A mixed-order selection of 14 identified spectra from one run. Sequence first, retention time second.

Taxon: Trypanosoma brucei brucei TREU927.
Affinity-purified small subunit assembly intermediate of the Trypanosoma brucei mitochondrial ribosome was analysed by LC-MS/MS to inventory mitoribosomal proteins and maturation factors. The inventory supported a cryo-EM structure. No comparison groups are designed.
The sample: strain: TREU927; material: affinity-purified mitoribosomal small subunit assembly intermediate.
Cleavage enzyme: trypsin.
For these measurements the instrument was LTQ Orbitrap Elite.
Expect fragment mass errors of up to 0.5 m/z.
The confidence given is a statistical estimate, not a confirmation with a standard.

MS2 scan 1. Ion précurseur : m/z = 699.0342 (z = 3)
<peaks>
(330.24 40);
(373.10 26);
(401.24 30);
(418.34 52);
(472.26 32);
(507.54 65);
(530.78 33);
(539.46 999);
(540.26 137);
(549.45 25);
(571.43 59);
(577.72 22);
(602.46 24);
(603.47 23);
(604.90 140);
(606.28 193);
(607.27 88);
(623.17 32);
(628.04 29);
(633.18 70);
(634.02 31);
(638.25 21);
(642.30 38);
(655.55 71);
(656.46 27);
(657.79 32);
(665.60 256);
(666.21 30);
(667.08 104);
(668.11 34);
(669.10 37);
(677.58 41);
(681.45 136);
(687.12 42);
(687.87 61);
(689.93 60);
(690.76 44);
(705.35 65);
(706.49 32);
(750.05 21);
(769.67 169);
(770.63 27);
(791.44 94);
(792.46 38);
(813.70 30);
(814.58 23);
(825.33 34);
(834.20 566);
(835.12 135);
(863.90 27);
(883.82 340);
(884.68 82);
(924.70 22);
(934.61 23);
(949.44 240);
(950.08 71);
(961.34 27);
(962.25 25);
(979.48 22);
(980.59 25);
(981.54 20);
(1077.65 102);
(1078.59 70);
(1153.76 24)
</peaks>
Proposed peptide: TPMVEEVRPNEPITLVDR (99%)
Peak labels: 655.55 y11^2, 769.67 y13^2, 834.20 y14^2, 883.82 y15^2, 949.44 y16^2, 665.60 y17^3, 330.24 b3, 681.45 b12-H2O^2
tR = 40.2 min

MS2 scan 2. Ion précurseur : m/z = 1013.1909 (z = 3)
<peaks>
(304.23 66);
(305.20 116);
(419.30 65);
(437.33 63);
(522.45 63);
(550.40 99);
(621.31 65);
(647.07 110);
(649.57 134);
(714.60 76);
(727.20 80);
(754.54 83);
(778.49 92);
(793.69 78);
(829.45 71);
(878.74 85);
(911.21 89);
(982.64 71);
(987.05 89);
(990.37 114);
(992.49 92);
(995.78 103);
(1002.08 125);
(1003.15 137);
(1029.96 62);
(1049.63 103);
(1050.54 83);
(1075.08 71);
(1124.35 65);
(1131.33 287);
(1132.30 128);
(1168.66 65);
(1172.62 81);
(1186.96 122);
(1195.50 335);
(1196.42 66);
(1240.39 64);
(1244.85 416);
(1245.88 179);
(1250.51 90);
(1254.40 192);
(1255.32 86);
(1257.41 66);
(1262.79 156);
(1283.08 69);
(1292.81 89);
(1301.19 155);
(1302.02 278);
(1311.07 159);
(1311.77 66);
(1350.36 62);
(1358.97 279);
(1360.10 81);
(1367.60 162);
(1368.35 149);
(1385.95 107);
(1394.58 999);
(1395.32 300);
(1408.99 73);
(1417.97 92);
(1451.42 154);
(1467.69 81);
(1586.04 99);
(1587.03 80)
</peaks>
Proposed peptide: HLADIVQYNYTNVVDYVDREVLLTGK (99%)
Peak labels: 305.20 y3, 1292.81 y11, 647.07 y11^2, 911.21 y16^2, 992.49 y17^2, 1049.63 y18^2, 1195.50 y20^2, 1244.85 y21^2, 1301.19 y22^2, 1358.97 y23^2, 1394.58 y24^2, 437.33 b4, 550.40 b5, 649.57 b6, 1254.40 b21^2, 1311.07 b22^2, 1367.60 b23^2, 1417.97 b24^2, 304.23 b3-H2O, 419.30 b4-H2O, 522.45 a5, 621.31 a6, 1131.33 y19^2 or b19-H2O^2
tR = 78.4 min

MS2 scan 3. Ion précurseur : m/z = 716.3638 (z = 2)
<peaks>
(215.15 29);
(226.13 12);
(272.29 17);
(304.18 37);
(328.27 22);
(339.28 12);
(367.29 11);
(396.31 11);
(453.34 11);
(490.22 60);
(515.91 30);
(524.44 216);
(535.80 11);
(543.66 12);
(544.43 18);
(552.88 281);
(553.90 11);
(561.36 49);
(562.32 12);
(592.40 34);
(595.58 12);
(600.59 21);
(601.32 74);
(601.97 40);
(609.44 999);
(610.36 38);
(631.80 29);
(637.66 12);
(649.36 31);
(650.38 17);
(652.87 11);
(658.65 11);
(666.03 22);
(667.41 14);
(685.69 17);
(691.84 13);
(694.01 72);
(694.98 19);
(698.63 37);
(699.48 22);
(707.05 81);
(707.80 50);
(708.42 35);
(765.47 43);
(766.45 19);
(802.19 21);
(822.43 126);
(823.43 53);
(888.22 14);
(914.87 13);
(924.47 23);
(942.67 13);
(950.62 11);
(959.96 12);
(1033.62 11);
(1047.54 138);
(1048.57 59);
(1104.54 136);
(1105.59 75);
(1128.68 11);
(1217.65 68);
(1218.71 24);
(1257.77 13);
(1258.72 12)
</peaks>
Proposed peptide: TILGPQGGFAGEER (99%)
Peak labels: 304.18 y2, 490.22 y4, 561.36 y5, 708.42 y6, 765.47 y7, 822.43 y8, 1047.54 y10, 524.44 y10^2, 1104.54 y11, 552.88 y11^2, 1217.65 y12, 609.44 y12^2, 666.03 y13^2, 215.15 b2, 328.27 b3, 610.36 b6, 667.41 b7, 592.40 b6-H2O, 649.36 b7-H2O, 924.47 b10-H2O, 707.05 prec-H2O^2, 562.32 y5 M+1, 766.45 y7 M+1, 823.43 y8 M+1, 1048.57 y10 M+1, 1105.59 y11 M+1, 1218.71 y12 M+1
tR = 28.7 min

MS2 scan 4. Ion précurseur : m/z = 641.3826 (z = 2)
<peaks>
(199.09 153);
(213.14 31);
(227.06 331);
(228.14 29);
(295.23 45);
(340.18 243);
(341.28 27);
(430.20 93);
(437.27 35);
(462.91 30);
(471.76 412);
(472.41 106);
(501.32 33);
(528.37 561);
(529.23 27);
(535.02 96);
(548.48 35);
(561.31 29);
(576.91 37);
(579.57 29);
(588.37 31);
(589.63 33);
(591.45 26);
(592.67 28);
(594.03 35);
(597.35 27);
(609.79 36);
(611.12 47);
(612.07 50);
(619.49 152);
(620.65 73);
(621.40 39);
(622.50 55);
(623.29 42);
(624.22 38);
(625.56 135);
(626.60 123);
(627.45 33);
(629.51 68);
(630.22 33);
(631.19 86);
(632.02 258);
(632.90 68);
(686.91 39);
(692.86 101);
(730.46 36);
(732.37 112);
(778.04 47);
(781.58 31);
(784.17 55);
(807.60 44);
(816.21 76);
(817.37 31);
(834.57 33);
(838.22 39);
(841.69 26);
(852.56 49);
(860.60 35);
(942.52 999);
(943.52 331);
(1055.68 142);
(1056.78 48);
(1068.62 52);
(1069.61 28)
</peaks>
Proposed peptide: LLLPLSGSAPWK (99%)
Peak labels: 430.20 y3, 501.32 y4, 588.37 y5, 732.37 y7, 942.52 y9, 471.76 y9^2, 1055.68 y10, 528.37 y10^2, 227.06 b2, 340.18 b3, 437.27 b4, 781.58 b8, 852.56 b9, 619.49 b6-H2O, 834.57 b9-H2O, 199.09 a2, 620.65 b6-H2O M+1, 943.52 y9 M+1, 1056.78 y10 M+1
tR = 56.2 min

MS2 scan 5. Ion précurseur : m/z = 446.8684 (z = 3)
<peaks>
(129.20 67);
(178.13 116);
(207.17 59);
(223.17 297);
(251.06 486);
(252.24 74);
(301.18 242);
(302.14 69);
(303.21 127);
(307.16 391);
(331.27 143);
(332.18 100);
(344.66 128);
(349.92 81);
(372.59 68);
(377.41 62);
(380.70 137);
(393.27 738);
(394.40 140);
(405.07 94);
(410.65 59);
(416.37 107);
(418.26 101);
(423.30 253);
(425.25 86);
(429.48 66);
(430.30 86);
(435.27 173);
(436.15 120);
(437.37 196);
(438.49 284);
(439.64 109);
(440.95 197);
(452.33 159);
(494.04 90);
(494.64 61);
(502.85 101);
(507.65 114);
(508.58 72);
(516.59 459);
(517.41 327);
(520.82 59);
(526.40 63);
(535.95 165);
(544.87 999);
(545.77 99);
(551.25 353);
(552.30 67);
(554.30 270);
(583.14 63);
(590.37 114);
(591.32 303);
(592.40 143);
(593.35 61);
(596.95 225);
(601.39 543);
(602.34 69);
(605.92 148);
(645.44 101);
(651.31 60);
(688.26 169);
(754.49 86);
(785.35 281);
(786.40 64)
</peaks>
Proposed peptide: HLTAMPHDEC[Carbamidomethyl]K (99%)
Peak labels: 307.16 y2, 551.25 y4, 688.26 y5, 344.66 y5^2, 785.35 y6, 393.27 y6^2, 544.87 y9^2, 601.39 y10^2, 251.06 b2, 423.30 b4, 554.30 b5, 651.31 b6, 452.33 b8^2, 516.59 b9^2, 596.95 b10^2, 129.20 y1-H2O, 223.17 a2, 440.95 prec-H2O^3, 552.30 y4 M+1, 786.40 y6 M+1
tR = 4.2 min

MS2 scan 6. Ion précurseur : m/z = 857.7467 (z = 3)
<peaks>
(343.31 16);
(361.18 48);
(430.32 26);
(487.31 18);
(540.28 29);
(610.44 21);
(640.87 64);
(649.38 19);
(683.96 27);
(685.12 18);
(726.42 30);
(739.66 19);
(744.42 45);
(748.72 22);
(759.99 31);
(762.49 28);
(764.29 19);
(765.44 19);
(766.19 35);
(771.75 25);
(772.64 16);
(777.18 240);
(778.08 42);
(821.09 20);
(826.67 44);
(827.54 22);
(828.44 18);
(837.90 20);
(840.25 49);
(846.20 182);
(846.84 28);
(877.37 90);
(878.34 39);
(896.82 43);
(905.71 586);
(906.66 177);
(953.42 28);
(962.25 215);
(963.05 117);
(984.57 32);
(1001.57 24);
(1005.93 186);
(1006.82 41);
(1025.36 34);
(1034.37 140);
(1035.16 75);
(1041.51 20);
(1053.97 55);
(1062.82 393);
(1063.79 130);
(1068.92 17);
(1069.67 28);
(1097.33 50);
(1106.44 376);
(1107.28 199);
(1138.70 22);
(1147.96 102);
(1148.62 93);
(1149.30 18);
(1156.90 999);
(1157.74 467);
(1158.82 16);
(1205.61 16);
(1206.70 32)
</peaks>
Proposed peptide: C[Carbamidomethyl]VTSGGSIGTVGESPLC[Carbamidomethyl]VAEHGLQR (99%)
Peak labels: 610.44 y5, 777.18 y14^2, 826.67 y15^2, 877.37 y16^2, 905.71 y17^2, 962.25 y18^2, 1005.93 y19^2, 1034.37 y20^2, 1062.82 y21^2, 1106.44 y22^2, 1156.90 y23^2, 361.18 b3, 762.49 b8, 1205.61 b13, 744.42 b8-H2O, 1001.57 b11-H2O, 1147.96 y23-H2O^2 or y23-NH3^2
tR = 45.7 min

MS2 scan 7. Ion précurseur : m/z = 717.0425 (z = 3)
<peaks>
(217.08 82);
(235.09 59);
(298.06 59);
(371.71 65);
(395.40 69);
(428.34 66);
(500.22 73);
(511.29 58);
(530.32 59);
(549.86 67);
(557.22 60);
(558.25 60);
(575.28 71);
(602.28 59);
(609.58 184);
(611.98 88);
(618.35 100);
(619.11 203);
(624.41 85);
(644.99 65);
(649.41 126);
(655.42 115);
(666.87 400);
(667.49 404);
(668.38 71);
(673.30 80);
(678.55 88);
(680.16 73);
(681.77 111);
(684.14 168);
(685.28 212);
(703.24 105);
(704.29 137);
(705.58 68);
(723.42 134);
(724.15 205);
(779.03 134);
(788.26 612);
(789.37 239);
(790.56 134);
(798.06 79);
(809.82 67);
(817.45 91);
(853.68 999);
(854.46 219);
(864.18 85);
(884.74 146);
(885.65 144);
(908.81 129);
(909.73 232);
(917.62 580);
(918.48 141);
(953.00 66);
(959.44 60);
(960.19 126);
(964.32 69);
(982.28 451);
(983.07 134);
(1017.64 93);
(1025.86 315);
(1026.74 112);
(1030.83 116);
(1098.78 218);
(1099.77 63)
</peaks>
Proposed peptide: VSEQMELPHPVIPQLFER (99%)
Peak labels: 395.40 y6^2, 1098.78 y9, 549.86 y9^2, 618.35 y10^2, 666.87 y11^2, 723.42 y12^2, 788.26 y13^2, 853.68 y14^2, 917.62 y15^2, 982.28 y16^2, 1025.86 y17^2, 684.14 y17^3, 575.28 b5, 704.29 b6, 817.45 b7, 624.41 b11^2, 779.03 y13-H2O^2, 298.06 b3-H2O, 557.22 b5-H2O, 1099.77 y9 M+1
tR = 58.6 min

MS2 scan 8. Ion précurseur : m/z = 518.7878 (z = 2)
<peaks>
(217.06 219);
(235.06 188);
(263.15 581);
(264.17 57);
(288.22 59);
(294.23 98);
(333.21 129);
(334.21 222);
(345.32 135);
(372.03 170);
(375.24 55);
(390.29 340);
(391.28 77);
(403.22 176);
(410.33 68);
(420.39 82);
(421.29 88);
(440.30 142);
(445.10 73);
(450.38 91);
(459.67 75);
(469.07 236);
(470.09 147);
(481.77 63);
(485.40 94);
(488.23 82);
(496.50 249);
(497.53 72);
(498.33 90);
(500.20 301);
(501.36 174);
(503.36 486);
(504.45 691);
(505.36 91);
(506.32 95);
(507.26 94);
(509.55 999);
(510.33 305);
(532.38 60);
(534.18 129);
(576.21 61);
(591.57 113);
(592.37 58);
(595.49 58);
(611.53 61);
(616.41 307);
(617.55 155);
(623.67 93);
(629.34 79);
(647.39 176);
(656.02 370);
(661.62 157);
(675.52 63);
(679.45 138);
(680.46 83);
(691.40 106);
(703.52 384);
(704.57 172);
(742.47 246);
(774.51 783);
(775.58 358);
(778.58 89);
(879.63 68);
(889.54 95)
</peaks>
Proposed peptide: FDASILGSVK (99%)
Peak labels: 333.21 y3, 390.29 y4, 503.36 y5, 616.41 y6, 703.52 y7, 774.51 y8, 889.54 y9, 263.15 b2, 334.21 b3, 421.29 b4, 534.18 b5, 647.39 b6, 485.40 y5-H2O, 403.22 b4-H2O, 629.34 b6-H2O, 235.06 a2, 506.32 a5, 509.55 prec-H2O^2, 391.28 y4 M+1, 617.55 y6 M+1, 704.57 y7 M+1, 775.58 y8 M+1
tR = 39.7 min

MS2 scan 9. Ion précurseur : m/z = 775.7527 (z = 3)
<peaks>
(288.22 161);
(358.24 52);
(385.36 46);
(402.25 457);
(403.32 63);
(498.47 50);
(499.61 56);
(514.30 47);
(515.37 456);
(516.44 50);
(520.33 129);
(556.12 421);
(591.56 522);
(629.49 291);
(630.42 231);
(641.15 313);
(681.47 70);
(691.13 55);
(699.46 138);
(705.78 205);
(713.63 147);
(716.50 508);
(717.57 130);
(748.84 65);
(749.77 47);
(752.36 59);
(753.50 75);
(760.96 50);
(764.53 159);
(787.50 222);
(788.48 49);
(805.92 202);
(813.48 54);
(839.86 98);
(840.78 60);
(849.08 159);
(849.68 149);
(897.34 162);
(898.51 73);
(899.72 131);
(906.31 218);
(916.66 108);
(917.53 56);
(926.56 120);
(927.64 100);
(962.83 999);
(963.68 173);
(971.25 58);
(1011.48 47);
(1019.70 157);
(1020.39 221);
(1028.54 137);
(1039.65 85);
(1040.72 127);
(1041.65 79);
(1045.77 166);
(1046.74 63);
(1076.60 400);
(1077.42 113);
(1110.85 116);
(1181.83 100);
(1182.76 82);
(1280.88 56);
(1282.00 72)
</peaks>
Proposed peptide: RGWNVEALIAAVEEASNLNLR (90%)
Peak labels: 288.22 y2, 402.25 y3, 515.37 y4, 629.49 y5, 716.50 y6, 787.50 y7, 916.66 y8, 514.30 b4, 813.48 b7, 926.56 b8, 1039.65 b9, 520.33 b9^2, 556.12 b10^2, 1181.83 b11, 591.56 b11^2, 1280.88 b12, 641.15 b12^2, 705.78 b13^2, 849.08 b16^2, 962.83 b18^2, 1019.70 b19^2, 699.46 y6-NH3, 1028.54 y9-NH3, 760.96 b14-H2O^2, 906.31 b17^2 or y17^2, 403.32 y3 M+1, 516.44 y4 M+1, 717.57 y6 M+1, 788.48 y7 M+1, 917.53 y8 M+1, 1182.76 b11 M+1
tR = 91.2 min

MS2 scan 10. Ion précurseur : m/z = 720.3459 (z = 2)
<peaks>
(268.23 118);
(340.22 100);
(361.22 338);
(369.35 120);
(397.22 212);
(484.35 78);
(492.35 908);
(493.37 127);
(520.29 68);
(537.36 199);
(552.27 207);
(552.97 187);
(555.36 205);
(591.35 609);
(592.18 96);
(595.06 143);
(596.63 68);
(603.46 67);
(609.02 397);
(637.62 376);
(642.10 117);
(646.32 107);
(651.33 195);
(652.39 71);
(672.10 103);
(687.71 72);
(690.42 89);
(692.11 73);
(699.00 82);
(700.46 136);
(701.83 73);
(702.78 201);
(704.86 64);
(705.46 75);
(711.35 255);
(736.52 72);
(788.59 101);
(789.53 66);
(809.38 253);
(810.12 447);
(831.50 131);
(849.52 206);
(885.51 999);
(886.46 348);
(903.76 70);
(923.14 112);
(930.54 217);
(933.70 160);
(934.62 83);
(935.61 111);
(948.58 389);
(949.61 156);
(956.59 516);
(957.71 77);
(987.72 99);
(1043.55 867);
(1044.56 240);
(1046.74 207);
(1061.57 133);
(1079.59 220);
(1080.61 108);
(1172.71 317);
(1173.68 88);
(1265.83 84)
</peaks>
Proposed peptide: GPLESAYMVMWR (99%)
Peak labels: 361.22 y2, 492.35 y3, 591.35 y4, 885.51 y6, 956.59 y7, 1043.55 y8, 1172.71 y9, 692.11 y11^2, 268.23 b3, 397.22 b4, 484.35 b5, 555.36 b6, 849.52 b8, 948.58 b9, 1079.59 b10, 705.46 y5-NH3, 537.36 b6-H2O, 700.46 b7-H2O, 831.50 b8-H2O, 930.54 b9-H2O, 1061.57 b10-H2O, 369.35 a4, 690.42 a7, 711.35 prec-H2O^2, 493.37 y3 M+1, 592.18 y4 M+1, 886.46 y6 M+1, 949.61 b9 M+1, 957.71 y7 M+1, 1044.56 y8 M+1, 1080.61 b10 M+1, 1173.68 y9 M+1
tR = 60.6 min

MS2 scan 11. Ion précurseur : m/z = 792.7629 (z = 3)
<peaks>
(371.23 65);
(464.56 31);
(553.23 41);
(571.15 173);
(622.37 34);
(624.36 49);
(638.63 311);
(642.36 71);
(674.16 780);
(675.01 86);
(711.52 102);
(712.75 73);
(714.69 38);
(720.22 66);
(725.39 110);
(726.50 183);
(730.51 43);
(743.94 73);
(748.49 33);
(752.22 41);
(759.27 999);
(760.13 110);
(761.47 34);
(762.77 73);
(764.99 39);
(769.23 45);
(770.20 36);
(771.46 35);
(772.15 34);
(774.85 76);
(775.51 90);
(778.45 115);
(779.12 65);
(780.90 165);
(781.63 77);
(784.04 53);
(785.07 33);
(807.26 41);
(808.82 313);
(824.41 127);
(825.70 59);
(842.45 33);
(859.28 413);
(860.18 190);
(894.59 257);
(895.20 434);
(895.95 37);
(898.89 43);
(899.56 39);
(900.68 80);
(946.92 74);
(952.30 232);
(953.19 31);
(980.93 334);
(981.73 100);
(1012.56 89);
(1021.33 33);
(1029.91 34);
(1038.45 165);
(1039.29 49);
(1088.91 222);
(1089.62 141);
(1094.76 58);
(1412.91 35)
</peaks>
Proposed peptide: EATDGDATVGIAPRPVDPLQLLK (99%)
Peak labels: 711.52 y6, 638.63 y11^2, 674.16 y12^2, 730.51 y13^2, 759.27 y14^2, 808.82 y15^2, 859.28 y16^2, 894.59 y17^2, 952.30 y18^2, 980.93 y19^2, 1038.45 y20^2, 1088.91 y21^2, 761.47 b8, 726.50 b15^2, 571.15 b6-H2O, 842.45 b9-H2O, 1012.56 b11-H2O, 824.41 b17-H2O^2
tR = 57.6 min

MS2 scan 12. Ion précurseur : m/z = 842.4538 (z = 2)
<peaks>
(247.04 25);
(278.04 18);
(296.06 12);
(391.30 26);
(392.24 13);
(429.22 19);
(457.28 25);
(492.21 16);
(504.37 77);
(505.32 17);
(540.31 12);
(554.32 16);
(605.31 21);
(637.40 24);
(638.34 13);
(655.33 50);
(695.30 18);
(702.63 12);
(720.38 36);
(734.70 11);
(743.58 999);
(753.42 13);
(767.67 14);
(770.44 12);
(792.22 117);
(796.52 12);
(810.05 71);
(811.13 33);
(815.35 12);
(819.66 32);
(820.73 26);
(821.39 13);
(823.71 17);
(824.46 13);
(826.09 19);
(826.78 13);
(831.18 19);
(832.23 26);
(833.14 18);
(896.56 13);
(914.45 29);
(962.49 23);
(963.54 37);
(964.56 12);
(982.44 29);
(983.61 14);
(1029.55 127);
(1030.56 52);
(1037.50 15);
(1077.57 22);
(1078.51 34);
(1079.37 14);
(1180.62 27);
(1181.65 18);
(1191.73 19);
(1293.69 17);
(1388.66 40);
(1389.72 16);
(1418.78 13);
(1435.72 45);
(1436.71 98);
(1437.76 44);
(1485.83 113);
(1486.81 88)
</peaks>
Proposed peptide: TPPPYVPLEADLPFK (99%)
Peak labels: 391.30 y3, 504.37 y4, 1029.55 y9, 1388.66 y12, 1485.83 y13, 743.58 y13^2, 792.22 y14^2, 655.33 b6, 1180.62 b11, 1293.69 b12, 914.45 y8-H2O, 637.40 b6-H2O, 505.32 y4 M+1, 638.34 b6-H2O M+1, 1030.56 y9 M+1, 1181.65 b11 M+1, 1389.72 y12 M+1, 1486.81 y13 M+1
tR = 63.0 min

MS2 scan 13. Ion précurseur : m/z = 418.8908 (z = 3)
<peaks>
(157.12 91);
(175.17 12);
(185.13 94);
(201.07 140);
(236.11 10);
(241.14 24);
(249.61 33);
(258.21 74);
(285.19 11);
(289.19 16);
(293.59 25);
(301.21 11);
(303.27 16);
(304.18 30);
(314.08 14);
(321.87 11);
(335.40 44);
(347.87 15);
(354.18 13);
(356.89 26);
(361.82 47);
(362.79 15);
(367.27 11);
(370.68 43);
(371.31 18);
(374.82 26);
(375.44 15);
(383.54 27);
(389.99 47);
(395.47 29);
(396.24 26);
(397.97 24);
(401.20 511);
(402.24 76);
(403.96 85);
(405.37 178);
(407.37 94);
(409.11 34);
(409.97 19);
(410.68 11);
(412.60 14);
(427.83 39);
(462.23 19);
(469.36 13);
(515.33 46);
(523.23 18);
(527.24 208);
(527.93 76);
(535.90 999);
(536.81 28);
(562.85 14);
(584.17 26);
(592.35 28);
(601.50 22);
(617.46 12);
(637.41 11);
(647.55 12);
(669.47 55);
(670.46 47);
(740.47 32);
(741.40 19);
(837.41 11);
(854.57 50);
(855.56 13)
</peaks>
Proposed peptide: ALFHLSANPER (99%)
Peak labels: 304.18 y2, 401.20 y3, 201.07 y3^2, 515.33 y4, 258.21 y4^2, 535.90 y9^2, 592.35 y10^2, 185.13 b2, 669.47 b6, 335.40 b6^2, 740.47 b7, 370.68 b7^2, 854.57 b8, 427.83 b8^2, 157.12 y1-H2O or a2, 527.24 y9-NH3^2 or y9-H2O^2, 402.24 y3 M+1, 741.40 b7 M+1, 855.56 b8 M+1
tR = 23.2 min

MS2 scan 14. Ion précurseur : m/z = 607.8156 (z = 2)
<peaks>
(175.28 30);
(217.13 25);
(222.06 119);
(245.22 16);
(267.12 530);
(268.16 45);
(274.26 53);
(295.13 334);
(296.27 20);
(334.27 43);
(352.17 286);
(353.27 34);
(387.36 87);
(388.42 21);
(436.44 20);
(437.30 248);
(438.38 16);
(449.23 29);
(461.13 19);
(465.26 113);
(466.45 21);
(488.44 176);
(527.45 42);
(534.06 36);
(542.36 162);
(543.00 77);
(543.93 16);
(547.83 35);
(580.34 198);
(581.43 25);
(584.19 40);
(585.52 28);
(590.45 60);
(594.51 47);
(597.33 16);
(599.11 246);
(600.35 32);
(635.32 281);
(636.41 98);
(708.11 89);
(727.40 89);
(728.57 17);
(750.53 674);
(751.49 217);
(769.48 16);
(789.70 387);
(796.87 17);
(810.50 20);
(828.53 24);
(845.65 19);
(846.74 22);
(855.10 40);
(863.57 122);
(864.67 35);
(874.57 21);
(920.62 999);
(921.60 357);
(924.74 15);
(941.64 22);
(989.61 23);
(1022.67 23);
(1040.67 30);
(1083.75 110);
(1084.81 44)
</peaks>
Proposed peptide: MYGLDFTLVR (99%)
Peak labels: 175.28 y1, 274.26 y2, 387.36 y3, 488.44 y4, 635.32 y5, 750.53 y6, 863.57 y7, 920.62 y8, 1083.75 y9, 542.36 y9^2, 295.13 b2, 352.17 b3, 465.26 b4, 580.34 b5, 727.40 b6, 828.53 b7, 941.64 b8, 1040.67 b9, 334.27 b3-H2O, 810.50 b7-H2O, 1022.67 b9-H2O, 267.12 a2, 437.30 a4, 599.11 prec-H2O^2, 353.27 b3 M+1, 388.42 y3 M+1, 466.45 b4 M+1, 581.43 b5 M+1, 636.41 y5 M+1, 728.57 b6 M+1, 751.49 y6 M+1, 864.67 y7 M+1, 921.60 y8 M+1, 1084.81 y9 M+1
tR = 59.6 min